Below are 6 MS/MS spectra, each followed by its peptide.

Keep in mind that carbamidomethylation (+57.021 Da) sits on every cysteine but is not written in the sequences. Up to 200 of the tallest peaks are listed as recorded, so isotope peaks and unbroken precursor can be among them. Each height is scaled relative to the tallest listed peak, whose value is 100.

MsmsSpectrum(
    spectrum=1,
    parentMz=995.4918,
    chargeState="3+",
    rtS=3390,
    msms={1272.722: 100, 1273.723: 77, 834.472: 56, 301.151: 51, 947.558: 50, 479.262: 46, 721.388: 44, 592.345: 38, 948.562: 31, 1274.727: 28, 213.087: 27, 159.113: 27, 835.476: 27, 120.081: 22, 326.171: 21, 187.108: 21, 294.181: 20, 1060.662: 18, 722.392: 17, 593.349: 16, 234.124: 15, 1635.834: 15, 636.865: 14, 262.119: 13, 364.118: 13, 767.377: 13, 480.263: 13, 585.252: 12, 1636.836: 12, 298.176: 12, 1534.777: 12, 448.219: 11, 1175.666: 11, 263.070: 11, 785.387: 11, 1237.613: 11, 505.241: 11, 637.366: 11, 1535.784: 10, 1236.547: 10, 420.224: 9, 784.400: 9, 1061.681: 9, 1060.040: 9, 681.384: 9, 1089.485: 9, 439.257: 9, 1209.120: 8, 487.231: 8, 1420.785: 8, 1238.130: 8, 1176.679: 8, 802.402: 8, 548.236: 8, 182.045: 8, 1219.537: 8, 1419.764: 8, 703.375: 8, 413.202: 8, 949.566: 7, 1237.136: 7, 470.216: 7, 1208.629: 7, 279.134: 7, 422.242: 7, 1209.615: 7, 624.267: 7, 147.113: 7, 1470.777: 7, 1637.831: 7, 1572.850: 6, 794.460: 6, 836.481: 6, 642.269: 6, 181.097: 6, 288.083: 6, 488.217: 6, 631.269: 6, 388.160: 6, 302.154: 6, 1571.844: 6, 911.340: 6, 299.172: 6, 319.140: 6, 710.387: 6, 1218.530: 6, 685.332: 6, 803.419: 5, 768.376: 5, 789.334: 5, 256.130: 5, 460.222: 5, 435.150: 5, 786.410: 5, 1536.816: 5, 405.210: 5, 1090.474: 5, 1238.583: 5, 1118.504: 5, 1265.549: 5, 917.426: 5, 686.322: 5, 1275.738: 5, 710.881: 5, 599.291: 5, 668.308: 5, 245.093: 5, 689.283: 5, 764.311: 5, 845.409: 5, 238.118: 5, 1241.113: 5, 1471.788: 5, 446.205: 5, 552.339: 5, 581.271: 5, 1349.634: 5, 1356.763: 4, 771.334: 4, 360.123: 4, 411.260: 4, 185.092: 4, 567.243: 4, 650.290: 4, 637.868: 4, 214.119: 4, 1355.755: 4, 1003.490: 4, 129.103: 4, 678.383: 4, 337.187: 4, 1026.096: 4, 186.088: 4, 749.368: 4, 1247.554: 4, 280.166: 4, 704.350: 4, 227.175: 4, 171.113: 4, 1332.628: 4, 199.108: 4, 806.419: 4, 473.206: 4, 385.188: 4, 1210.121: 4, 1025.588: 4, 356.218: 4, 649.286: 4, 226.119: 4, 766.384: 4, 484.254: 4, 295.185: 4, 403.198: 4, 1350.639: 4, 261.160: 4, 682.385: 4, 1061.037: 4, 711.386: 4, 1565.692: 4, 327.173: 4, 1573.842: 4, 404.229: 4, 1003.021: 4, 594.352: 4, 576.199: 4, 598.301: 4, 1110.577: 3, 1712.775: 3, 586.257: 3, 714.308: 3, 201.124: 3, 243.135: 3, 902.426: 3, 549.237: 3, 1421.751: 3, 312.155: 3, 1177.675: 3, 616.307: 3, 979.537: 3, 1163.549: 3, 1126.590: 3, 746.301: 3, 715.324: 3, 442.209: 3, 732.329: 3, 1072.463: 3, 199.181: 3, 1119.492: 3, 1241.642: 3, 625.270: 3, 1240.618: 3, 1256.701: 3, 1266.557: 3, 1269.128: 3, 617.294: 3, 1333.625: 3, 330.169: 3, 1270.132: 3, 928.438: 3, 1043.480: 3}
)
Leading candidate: SVNFGPTVDGDFLTDM(ox)PDILLELGQFK
Assignment confidence: firm, 99%
Bonds covered: 20 of 26; Order not shown by the fragments: S1-V2, P6-V8, D9-D11, D18-I19
Fragment annotation:
ion	m/z
y1 +K	147.11
y2 +F	294.18
y3 +Q	422.24
y4 +G	479.26
y5 +L	592.35
y6 +E	721.39
y7 +L	834.47
y8 +L	947.56
y10 +DI	1175.67
y11 +P	1272.72
y11(2+)	636.87
y12 +M(ox)	1419.76
y12(2+)	710.39
y13 +D	1534.78
y14 +T	1635.83
y22(2+)	1240.62
y23(2+) +G	1269.13
b2 +SV	187.11
b3 +N	301.15
b4 +F	448.22
b5 +G	505.24
b8 +PTV	802.40
b11 +DGD	1089.49
b12 +F	1236.55
b13 +L	1349.63
y1-H2O	129.10
y3-H2O	404.23
y3-NH3	405.21
y6-H2O	703.38
y12-CH4SO	1355.76
y12-CH4SO(2+)	678.38
y13-CH4SO	1470.78
y23-CH4SO(2+)	1237.14
b5-H2O	487.23
b5-NH3	488.22
b7-H2O	685.33
b8-H2O	784.40
b8-NH3	785.39
b11-NH3	1072.46
b12-NH3	1219.54
a2	159.11
a4	420.22
int LG	171.11
int PT-H2O	181.10
int PD-CO	185.09
int GQ	186.09
int PT	199.11
int IL-CO	199.18
int TV	201.12
int PD	213.09
int VN	214.12
int IL	227.18
int NF-CO	234.12
int GPT-H2O	238.12
int LE	243.14
int M(ox)P	245.09
int GPT	256.13
int FL	261.16
int NF	262.12
int DM(ox)	263.07
int PTV-H2O	280.17
int DGD	288.08
int PTV	298.18
int LGQ	299.17
int LTD-H2O	312.16
int NFG	319.14
int PDI	326.17
int LTD	330.17
int LLE	356.22
int DM(ox)P	360.12
int TDM(ox)	364.12
int FGPT	403.20
int PTVD	413.20
int DGDF	435.15
int PDIL	439.26
int M(ox)PDI	473.21
int PDILL	552.34
int PTVDGD	585.25
int PDILLE	681.38
F immonium	120.08
y2 iso1	295.19
b3 iso1	302.15
int PDI iso1	327.17
y4 iso1	480.26
int PTVDGD iso1	586.26
y5 iso1	593.35
y5 iso2	594.35
y11(2+) iso1	637.37
y11(2+) iso2	637.87
int PDILLE iso1	682.39
y6 iso1	722.39
y7 iso1	835.48
y7 iso2	836.48
y8 iso1	948.56
y8 iso2	949.57
y10 iso1	1176.68
y10 iso2	1177.68
y22(2+) iso1	1241.11
y11 iso1	1273.72
y11 iso2	1274.73
y11 iso3	1275.74
b13 iso1	1350.64
y12-CH4SO iso1	1356.76
y13-CH4SO iso1	1471.79
y13 iso1	1535.78
y14 iso1	1636.84
y14 iso2	1637.83

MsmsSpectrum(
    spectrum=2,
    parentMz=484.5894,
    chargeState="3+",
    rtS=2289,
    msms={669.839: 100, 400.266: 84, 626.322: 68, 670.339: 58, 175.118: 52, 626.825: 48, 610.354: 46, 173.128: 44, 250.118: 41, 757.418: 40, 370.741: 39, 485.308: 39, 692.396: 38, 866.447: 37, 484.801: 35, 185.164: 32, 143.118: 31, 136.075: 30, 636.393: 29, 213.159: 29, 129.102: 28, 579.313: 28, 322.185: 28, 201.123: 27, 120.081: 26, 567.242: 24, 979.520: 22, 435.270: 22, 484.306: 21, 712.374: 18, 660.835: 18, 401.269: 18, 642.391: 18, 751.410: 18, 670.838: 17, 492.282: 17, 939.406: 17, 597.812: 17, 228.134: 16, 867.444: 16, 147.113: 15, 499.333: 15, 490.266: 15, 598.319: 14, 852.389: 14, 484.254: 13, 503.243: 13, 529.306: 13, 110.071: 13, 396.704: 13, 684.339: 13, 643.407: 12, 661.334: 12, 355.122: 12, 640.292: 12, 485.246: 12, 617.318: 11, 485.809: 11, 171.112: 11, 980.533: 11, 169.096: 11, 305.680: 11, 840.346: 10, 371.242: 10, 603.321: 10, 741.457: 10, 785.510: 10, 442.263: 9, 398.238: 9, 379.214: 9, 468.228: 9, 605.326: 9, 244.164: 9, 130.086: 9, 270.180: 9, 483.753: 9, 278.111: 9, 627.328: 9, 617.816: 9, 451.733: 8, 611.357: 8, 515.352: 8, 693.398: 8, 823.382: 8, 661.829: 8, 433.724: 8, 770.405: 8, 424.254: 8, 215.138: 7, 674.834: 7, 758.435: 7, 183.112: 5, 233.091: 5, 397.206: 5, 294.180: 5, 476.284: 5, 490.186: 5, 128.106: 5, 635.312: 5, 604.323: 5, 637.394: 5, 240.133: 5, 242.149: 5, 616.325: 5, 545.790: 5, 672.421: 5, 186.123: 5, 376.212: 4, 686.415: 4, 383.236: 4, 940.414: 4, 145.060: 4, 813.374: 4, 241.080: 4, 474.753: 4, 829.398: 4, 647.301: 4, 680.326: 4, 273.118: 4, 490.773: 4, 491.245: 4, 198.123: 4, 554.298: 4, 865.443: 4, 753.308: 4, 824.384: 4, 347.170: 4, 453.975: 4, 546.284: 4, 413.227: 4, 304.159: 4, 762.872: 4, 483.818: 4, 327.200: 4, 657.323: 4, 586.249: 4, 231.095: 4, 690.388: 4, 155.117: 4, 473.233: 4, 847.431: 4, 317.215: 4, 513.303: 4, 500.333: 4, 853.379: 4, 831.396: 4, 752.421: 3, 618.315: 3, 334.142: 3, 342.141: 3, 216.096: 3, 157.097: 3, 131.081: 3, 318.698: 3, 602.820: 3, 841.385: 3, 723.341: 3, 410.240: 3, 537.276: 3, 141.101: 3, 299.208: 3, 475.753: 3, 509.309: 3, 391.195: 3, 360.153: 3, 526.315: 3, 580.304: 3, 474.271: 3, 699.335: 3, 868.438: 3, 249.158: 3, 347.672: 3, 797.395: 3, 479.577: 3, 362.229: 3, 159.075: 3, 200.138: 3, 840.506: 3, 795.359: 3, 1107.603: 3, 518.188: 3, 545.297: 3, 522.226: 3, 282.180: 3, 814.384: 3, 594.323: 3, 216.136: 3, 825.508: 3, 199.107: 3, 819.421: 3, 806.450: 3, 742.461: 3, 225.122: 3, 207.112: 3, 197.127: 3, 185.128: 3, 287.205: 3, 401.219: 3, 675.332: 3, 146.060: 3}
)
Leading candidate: LSGSQIDDHVPKR
Assignment confidence: firm, 99%
Bonds covered: 11 of 12; Order not shown by the fragments: P11-K12
Fragment annotation:
ion	m/z
y1 +R	175.12
y3 +PK	400.27
y4 +V	499.33
y5 +H	636.39
y5(2+)	318.70
y6 +D	751.41
y6(2+)	376.21
y7 +D	866.45
y7(2+)	433.72
y8 +I	979.52
y8(2+)	490.27
y9(2+) +Q	554.30
y10(2+) +S	597.81
y11(2+) +G	626.32
y12(2+) +S	669.84
b2 +LS	201.12
b5 +GSQ	473.23
y3-NH3	383.24
y9-H2O(2+)	545.30
y9-NH3(2+)	545.79
y11-H2O(2+)	617.32
y12-H2O(2+)	660.84
b2-H2O	183.11
b3-H2O	240.13
a2	173.13
int GSQ	273.12
int SGSQ	360.15
H immonium	110.07
y3 iso1	401.27
y4 iso1	500.33
y10(2+) iso1	598.32
y11-H2O(2+) iso1	617.82
y11-H2O(2+) iso2	618.32
y11(2+) iso1	626.83
y11(2+) iso2	627.33
y5 iso1	637.39
y12-H2O(2+) iso1	661.33
y12(2+) iso1	670.34
y12(2+) iso2	670.84
y7 iso1	867.44

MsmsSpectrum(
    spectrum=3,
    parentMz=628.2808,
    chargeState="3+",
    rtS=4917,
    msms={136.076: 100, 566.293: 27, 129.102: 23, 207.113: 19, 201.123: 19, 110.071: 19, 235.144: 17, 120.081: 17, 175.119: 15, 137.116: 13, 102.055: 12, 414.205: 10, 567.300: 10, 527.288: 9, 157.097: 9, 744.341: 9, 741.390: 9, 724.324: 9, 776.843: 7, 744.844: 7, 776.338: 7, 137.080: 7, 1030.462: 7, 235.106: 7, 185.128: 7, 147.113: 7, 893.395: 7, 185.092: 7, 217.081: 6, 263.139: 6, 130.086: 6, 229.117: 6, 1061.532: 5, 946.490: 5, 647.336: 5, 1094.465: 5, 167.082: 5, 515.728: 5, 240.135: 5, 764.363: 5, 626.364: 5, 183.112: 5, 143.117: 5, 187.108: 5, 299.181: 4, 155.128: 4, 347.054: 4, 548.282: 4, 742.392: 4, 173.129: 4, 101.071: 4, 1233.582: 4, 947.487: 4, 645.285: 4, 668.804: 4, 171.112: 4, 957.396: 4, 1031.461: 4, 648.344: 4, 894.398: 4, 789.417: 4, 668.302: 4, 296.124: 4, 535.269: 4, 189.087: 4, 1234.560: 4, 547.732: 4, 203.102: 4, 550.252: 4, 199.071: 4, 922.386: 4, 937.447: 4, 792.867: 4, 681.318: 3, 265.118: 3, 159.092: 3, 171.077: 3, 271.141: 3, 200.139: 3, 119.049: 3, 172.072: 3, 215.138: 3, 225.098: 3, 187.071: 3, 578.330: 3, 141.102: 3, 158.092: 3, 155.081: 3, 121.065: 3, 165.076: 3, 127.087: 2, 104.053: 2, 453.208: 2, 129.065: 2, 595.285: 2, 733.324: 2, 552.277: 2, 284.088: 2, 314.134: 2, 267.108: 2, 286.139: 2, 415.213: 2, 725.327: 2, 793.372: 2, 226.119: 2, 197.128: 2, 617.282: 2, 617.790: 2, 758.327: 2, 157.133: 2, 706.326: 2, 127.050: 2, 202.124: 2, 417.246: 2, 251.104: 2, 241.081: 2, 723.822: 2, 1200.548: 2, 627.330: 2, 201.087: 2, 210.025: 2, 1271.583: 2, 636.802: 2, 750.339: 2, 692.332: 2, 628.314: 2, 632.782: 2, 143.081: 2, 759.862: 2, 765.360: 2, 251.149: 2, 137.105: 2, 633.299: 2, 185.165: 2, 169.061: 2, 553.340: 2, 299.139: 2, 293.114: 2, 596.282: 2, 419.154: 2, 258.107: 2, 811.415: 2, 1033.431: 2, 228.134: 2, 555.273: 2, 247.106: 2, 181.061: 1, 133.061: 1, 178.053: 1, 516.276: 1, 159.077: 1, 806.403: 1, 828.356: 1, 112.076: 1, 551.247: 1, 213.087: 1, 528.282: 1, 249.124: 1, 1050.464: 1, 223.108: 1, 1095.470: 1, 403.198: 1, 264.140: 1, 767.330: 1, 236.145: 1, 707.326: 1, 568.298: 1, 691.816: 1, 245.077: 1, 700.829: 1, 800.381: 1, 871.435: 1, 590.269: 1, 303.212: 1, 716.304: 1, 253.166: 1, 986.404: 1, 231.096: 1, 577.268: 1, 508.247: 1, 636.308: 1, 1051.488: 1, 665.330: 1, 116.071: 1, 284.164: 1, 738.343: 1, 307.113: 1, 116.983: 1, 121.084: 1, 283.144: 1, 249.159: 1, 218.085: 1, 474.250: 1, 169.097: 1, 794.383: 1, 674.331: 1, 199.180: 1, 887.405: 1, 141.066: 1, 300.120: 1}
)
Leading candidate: YAPSEAGLHEM(ox)DIRYD
Assignment confidence: firm, 99%
Bonds covered: 10 of 15; Order not shown by the fragments: Y1-A2, S4-E5, G7-L8, R14-D16
Fragment annotation:
ion	m/z
y3 +RYD	453.21
y4 +I	566.29
y5 +D	681.32
y6 +M(ox)	828.36
y7 +E	957.40
y8 +H	1094.47
y8(2+)	547.73
y10(2+) +GL	632.78
y11(2+) +A	668.30
y13(2+) +SE	776.34
b2 +YA	235.11
y4-H2O	548.28
y7-CH4SO	893.40
y8-CH4SO	1030.46
y8-CH4SO(2+)	515.73
y12-H2O(2+)	723.82
y13-CH4SO(2+)	744.34
y13-H2O(2+)	767.33
a2	207.11
int EAG	258.11
int PSE-H2O	296.12
int PSE	314.13
int PSEAGL	555.27
E immonium	102.06
M immonium	104.05
H immonium	110.07
Y immonium	136.08
Y immonium iso1	137.08
y4 iso1	567.30
y4 iso2	568.30
y11(2+) iso1	668.80
y13-CH4SO(2+) iso1	744.84
y13(2+) iso1	776.84
y7-CH4SO iso1	894.40
y8-CH4SO iso1	1031.46
y8 iso1	1095.47

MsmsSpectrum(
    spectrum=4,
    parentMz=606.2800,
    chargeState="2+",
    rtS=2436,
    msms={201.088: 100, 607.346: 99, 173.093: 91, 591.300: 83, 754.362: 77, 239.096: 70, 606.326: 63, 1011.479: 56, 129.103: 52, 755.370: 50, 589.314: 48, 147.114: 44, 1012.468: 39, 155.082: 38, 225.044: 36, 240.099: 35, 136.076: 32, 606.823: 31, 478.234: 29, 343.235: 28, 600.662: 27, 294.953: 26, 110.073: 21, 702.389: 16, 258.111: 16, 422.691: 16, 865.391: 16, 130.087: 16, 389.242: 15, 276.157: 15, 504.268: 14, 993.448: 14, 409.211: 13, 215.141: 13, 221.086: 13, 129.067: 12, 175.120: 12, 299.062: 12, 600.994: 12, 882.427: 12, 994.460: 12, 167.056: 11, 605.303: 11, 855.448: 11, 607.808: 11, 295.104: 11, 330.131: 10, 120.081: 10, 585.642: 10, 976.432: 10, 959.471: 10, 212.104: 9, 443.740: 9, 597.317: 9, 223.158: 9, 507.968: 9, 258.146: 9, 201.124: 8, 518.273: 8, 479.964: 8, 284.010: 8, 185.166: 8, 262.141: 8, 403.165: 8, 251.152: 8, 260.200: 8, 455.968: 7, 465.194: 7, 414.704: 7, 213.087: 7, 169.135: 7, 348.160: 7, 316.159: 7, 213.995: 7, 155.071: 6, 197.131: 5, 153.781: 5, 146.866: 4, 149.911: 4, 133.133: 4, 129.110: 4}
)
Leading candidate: AEEQYSDLEK
Assignment confidence: firm, 99%
Bonds covered: 8 of 9; Order not shown by the fragments: A1-E2
Fragment annotation:
ion	m/z
y1 +K	147.11
y2 +E	276.16
y3 +L	389.24
y4 +D	504.27
y5 +S	591.30
y6 +Y	754.36
y7 +Q	882.43
y8 +E	1011.48
b2 +AE	201.09
b3 +E	330.13
y1-H2O	129.10
y1-NH3	130.09
y2-H2O	258.15
y7-NH3	865.39
y8-H2O	993.45
a2	173.09
int EQ-H2O	240.10
int EQ	258.11
Y immonium	136.08
y6 iso1	755.37

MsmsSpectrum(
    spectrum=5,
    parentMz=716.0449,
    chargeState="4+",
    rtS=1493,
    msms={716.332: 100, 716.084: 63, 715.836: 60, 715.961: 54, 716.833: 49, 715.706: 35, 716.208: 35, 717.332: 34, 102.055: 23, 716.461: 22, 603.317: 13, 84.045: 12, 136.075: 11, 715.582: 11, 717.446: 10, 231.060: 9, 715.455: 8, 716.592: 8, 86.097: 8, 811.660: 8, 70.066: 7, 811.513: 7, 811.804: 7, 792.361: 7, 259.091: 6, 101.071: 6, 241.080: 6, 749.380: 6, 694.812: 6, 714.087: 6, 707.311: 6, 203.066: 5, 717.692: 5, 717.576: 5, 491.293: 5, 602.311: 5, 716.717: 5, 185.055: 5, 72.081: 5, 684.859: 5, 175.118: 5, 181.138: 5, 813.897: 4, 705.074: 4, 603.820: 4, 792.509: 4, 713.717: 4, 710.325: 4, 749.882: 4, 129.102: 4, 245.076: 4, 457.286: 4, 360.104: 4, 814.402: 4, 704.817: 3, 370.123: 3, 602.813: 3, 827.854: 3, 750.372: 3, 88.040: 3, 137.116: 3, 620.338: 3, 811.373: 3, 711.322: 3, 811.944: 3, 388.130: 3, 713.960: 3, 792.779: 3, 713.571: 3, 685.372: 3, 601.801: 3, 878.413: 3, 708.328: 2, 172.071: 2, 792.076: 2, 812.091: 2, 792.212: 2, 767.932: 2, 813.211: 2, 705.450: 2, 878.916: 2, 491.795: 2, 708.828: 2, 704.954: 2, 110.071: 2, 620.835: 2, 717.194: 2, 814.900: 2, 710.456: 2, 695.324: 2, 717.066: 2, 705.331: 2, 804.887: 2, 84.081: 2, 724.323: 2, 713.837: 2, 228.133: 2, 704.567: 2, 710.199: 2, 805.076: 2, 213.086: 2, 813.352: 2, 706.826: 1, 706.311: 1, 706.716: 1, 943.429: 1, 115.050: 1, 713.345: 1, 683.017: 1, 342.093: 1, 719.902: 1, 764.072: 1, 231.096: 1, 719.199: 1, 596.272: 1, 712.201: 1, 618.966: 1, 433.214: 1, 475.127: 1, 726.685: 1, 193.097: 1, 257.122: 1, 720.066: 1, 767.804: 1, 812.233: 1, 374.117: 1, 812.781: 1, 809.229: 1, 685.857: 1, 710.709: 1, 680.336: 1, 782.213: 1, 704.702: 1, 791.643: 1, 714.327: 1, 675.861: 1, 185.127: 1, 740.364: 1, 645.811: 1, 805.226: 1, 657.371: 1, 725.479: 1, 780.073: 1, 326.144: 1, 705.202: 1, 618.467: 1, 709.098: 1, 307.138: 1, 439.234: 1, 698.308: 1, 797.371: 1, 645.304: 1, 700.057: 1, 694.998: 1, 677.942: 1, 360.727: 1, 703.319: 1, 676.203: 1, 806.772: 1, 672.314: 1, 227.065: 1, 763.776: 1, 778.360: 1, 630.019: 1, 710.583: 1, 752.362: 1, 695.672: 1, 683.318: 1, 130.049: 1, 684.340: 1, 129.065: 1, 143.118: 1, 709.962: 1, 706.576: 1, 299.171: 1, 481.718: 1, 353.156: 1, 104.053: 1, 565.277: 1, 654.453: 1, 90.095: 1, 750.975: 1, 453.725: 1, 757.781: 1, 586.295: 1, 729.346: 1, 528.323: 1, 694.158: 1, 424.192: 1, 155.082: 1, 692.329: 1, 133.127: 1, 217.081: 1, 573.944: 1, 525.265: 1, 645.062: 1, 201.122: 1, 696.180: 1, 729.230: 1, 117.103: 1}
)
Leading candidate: DDEDDEEEEEEEEEEPVKEAPGKR
Assignment confidence: firm, 99%
Bonds covered: 14 of 23; Order not shown by the fragments: D5-E6, P16-K18, P21-K23
Fragment annotation:
ion	m/z
y1 +R	175.12
y4 +PGK	457.29
y5 +A	528.32
y6 +E	657.37
y9(2+) +PVK	491.29
y11(2+) +EE	620.34
y12(2+) +E	684.86
y13(2+) +E	749.38
y14(2+) +E	813.90
y15(2+) +E	878.41
b2 +DD	231.06
b3 +E	360.10
b4 +D	475.13
b6 +DE	719.20
y12-H2O(2+)	675.86
y13-H2O(2+)	740.36
y14-H2O(2+)	804.89
b3-H2O	342.09
a1	88.04
a2	203.07
int DEE	374.12
P immonium	70.07
V immonium	72.08
E-H2O immonium	84.05
K-NH3 immonium	84.08
E immonium	102.06
y9(2+) iso1	491.80
y11(2+) iso1	620.84
y13(2+) iso1	749.88
y14(2+) iso1	814.40
y14(2+) iso2	814.90
y15(2+) iso1	878.92

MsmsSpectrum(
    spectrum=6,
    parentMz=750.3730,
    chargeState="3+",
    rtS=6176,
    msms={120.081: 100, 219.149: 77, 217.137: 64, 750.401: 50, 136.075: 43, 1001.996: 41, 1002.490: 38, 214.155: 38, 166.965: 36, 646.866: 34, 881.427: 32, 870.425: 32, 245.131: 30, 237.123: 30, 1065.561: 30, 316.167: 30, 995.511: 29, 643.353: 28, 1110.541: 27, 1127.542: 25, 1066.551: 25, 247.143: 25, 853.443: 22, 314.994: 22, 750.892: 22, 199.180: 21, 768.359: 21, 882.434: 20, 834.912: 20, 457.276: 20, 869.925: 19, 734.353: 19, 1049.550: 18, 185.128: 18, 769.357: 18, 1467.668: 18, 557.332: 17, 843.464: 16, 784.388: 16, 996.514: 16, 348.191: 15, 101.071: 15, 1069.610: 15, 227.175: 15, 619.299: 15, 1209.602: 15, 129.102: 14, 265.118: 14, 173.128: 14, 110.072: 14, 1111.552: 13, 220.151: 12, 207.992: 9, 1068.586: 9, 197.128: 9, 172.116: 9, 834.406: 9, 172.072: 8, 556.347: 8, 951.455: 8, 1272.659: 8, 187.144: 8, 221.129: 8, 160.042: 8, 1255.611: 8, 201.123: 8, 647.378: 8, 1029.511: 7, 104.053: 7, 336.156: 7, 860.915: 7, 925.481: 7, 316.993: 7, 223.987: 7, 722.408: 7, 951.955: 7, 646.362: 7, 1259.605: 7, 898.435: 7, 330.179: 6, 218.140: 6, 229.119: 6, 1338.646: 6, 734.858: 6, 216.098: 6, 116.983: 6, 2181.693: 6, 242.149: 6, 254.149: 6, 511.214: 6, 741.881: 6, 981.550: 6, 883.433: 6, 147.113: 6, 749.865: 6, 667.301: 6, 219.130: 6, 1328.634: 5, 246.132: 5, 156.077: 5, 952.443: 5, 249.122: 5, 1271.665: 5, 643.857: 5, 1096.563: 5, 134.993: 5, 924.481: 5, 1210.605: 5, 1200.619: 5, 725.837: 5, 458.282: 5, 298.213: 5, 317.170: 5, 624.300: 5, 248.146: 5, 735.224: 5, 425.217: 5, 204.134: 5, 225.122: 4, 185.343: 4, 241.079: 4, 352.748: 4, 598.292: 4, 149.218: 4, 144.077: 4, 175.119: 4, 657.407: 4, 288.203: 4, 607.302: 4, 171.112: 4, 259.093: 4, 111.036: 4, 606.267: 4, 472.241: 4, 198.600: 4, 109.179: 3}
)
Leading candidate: FVTYATVEEVDAAMNARPHK
Assignment confidence: firm, 99%
Bonds covered: 13 of 19; Order not shown by the fragments: F1-V2, T6-V7, N15-H19
Fragment annotation:
ion	m/z
y1 +K	147.11
y6	722.41
y7 +M	853.44
y8 +A	924.48
y9 +A	995.51
y10 +D	1110.54
y11 +V	1209.60
y12 +E	1338.65
y13 +E	1467.67
y13(2+)	734.35
y15(2+) +TV	834.41
y16(2+) +A	869.93
y17(2+) +Y	951.46
y18(2+) +T	1002.00
b2 +FV	247.14
b3 +T	348.19
y1-H2O	129.10
y13-NH3(2+)	725.84
y16-H2O(2+)	860.92
b3-H2O	330.18
a2	219.15
int TYA	336.16
M immonium	104.05
H immonium	110.07
F immonium	120.08
Y immonium	136.08
a2 iso1	220.15
b2 iso1	248.15
y13(2+) iso1	734.86
y16(2+) iso1	870.43
y17(2+) iso1	951.96
y9 iso1	996.51
y18(2+) iso1	1002.49
y10 iso1	1111.55
y11 iso1	1210.61

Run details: The sample material stems from Homo sapiens. Ion dissociation was performed by HCD.